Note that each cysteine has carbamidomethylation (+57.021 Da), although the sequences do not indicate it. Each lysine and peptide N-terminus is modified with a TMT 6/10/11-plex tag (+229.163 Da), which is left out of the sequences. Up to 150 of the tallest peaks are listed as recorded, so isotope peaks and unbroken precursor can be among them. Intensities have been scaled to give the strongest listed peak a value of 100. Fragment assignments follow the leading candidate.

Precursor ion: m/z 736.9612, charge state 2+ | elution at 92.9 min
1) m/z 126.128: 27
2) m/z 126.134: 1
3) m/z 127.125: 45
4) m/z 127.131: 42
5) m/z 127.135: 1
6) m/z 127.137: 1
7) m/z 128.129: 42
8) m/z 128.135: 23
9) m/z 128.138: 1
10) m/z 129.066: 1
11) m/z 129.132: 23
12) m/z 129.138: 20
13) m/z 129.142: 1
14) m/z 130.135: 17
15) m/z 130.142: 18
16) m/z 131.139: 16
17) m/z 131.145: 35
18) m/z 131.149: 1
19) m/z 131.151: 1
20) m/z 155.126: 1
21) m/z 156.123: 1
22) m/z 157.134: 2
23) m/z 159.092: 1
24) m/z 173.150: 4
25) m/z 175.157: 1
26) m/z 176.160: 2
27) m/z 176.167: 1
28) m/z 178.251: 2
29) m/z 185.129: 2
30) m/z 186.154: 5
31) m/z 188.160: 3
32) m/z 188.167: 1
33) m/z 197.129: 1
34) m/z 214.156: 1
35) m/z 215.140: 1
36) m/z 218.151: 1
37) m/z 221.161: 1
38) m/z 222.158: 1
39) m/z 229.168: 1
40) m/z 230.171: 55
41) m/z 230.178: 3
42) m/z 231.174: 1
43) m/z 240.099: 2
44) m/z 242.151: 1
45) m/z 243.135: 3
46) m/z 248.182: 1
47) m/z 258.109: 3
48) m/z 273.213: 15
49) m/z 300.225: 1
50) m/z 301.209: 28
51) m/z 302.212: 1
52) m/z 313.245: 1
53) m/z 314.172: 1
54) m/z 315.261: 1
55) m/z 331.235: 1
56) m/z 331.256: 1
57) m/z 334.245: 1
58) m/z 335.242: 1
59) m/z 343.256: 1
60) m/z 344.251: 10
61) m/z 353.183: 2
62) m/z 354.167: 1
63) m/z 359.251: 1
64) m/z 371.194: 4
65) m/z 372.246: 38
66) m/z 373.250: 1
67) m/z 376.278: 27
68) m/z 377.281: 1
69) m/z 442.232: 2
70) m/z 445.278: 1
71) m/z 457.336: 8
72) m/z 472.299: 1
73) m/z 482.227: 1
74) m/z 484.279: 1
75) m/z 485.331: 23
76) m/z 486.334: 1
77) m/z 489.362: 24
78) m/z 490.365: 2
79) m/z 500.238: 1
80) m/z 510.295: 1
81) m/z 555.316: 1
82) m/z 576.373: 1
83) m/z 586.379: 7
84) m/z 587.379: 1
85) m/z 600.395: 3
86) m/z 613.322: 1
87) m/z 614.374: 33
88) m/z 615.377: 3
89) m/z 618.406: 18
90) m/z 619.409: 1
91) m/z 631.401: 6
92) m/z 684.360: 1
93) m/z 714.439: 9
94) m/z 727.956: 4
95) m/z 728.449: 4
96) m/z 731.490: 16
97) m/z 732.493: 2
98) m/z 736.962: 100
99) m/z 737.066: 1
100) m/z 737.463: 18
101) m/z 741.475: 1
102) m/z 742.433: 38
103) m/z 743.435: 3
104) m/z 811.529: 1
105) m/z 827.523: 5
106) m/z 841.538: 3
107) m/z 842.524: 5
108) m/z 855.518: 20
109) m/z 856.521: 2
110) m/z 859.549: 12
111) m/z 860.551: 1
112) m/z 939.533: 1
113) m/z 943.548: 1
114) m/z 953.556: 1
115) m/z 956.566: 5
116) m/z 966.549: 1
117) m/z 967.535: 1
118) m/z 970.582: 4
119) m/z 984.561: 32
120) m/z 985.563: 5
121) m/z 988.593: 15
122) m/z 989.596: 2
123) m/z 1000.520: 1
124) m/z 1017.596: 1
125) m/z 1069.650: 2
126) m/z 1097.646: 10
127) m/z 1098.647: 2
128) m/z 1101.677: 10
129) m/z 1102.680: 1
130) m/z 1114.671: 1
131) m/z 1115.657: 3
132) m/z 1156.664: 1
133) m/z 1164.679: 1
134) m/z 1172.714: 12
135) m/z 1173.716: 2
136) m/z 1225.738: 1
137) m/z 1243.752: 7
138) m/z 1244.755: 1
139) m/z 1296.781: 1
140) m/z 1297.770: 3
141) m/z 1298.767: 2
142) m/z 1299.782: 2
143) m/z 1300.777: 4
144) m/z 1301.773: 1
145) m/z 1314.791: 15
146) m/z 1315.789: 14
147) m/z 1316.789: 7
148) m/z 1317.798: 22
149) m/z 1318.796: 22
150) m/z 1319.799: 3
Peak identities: 126.128 reporter ion, 126.134 reporter ion, 127.125 reporter ion, 127.131 reporter ion, 127.135 reporter ion, 127.137 reporter ion, 128.129 reporter ion, 128.135 reporter ion, 128.138 reporter ion, 129.132 reporter ion, 129.138 reporter ion, 129.142 reporter ion, 130.135 reporter ion, 130.142 reporter ion, 131.139 reporter ion, 131.145 reporter ion, 131.149 reporter ion, 131.151 reporter ion, 157.134 AL-CO internal, 185.129 AL internal, 214.156 QL-CO internal, 215.140 LE-CO internal, 230.171 whole tag, 231.174 whole tag M+1, 240.099 EQ-H2O internal, 242.151 QL internal, 243.135 LE internal, 258.109 EQ internal, 273.213 a1, 301.209 b1, 302.212 b1 M+1, 314.172 ALE internal, 344.251 a2, 353.183 LEQ-H2O internal, 359.251 y1-NH3, 371.194 LEQ internal, 372.246 b2, 373.250 b2 M+1, 376.278 y1, 377.281 y1 M+1, 442.232 ALEQ internal, 457.336 a3, 484.279 LEQL internal, 485.331 b3, 486.334 b3 M+1, 489.362 y2, 490.365 y2 M+1, 500.238 EQLE internal, 586.379 a4, 587.379 a4 M+1, 600.395 y3-H2O, 614.374 b4, 615.377 b4 M+1, 618.406 y3, 619.409 y3 M+1, 714.439 a5, 727.956 precursor-H2O²⁺, 728.449 precursor-NH3²⁺, 731.490 y4, 732.493 y4 M+1, 736.962 precursor²⁺, 737.463 precursor²⁺ M+1, 742.433 b5, 743.435 b5 M+1, 827.523 a6, 841.538 y5-H2O, 842.524 y5-NH3, 855.518 b6, 856.521 b6 M+1, 859.549 y5, 860.551 y5 M+1, 956.566 a7, 966.549 b7-H2O, 967.535 b7-NH3, 970.582 y6-H2O, 984.561 b7, 985.563 b7 M+1, 988.593 y6, 989.596 y6 M+1, 1069.650 a8, 1097.646 b8, 1098.647 b8 M+1, 1101.677 y7, 1102.680 y7 M+1, 1172.714 y8, 1173.716 y8 M+1
Peptide candidates:
#1 AALEQLELK	very strong
Modifications: only the fixed ones | Theoretical neutral mass: 1471.9016 Da | Explained intensity: 86% | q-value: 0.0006 | Source protein: Nicotinate-nucleotide--dimethylbenzimidazole phosphoribosyltransferase (cobT, B8G2F3) | Species: Desulfitobacterium hafniense | Observed mass: 1471.908 Da

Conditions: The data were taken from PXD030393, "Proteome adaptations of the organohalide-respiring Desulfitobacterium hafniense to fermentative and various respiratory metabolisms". Sample from Desulfitobacterium hafniense DCB-2. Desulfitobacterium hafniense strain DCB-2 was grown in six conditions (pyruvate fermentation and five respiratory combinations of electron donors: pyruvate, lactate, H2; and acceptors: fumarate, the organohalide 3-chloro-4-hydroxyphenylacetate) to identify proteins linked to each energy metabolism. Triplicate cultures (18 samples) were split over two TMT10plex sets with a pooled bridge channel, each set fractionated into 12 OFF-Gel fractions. Conditions of this sample: strain: DCB-2; material: cells; extract: OFF-Gel peptide fraction; fraction: 02. Proteins were digested with trypsin. The fragmentation method was HCD, and the measurements were made on Orbitrap Fusion Lumos.